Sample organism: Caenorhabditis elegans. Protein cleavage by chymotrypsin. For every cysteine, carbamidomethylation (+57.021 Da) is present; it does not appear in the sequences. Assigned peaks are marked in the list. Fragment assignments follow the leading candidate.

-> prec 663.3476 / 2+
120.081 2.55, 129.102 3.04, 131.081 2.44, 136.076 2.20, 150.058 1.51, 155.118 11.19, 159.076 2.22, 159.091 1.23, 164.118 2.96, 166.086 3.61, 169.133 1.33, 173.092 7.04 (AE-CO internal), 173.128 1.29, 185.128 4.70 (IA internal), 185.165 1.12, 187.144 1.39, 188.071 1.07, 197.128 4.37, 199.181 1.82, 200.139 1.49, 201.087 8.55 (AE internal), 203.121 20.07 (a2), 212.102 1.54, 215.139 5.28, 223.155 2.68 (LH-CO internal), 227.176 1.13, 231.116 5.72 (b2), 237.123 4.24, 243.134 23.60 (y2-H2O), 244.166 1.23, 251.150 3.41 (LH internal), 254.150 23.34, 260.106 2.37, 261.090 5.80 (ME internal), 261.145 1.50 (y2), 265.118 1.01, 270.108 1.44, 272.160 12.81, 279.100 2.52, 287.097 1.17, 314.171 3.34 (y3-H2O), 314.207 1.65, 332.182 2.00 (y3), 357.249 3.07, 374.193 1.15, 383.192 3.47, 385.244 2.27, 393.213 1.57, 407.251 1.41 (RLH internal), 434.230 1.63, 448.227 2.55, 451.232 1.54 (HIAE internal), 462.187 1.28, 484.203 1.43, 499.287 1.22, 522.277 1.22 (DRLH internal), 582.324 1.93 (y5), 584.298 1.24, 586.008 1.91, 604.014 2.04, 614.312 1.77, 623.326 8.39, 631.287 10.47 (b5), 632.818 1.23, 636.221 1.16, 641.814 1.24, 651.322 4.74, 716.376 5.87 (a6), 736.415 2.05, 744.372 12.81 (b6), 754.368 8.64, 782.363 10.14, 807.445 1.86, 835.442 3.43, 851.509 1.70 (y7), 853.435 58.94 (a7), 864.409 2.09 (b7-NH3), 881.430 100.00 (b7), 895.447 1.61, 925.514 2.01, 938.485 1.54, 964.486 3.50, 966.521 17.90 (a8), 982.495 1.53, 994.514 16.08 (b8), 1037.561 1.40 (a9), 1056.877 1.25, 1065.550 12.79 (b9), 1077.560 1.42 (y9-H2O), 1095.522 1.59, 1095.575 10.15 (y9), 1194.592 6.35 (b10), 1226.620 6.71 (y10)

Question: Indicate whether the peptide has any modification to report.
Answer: No, nothing to report.

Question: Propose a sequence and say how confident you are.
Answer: VMEDRLHIAEL, probability 0.99